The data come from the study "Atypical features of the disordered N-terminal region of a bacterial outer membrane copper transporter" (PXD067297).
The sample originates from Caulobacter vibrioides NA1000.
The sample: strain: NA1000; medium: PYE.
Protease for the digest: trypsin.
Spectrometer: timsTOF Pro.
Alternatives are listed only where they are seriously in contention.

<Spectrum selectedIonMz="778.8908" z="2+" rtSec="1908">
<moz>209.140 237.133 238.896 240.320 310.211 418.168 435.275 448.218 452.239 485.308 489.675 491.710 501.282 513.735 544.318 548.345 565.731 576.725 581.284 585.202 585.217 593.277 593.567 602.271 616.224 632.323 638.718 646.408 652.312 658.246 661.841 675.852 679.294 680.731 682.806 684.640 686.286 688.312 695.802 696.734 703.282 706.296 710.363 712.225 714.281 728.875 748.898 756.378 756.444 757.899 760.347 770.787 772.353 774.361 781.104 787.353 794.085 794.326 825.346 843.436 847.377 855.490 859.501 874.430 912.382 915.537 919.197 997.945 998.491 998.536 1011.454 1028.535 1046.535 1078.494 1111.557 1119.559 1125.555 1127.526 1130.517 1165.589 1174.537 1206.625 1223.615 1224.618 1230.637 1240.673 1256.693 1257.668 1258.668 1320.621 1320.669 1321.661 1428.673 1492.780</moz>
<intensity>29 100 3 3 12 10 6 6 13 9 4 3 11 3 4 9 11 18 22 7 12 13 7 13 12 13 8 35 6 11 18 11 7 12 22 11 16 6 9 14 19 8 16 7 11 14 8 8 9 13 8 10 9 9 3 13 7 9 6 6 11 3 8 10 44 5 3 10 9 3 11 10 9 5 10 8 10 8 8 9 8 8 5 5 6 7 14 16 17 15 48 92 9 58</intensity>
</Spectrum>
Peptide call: HVPVLVSEDMVGM[Oxidation]K (confidence 98%)
Modified residues: oxidation on M13 | Elemental formula: C67H113N17O21S2 | Calculated mass: 1555.7738 Da | Explained intensity: 26% | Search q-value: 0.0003 | Source protein: Small ribosomal subunit protein uS19 (rpsS, B8H4D8) | Taxon: Caulobacter vibrioides | Order taken from the database: V4-L5, E8-D9, M10-V11, M13-K14
Interpreted peaks: 209.140 a2 | 237.133 b2 | 310.211 internal-PVL | 581.284 y5 | 632.323 b12++ | 652.312 y12-NH3++ | 710.363 y13++ | 825.346 y7 | 912.382 y8 | 1011.454 y9 | 1206.625 b11 | 1223.615 y11 | 1224.618 y11 13C | 1320.669 y12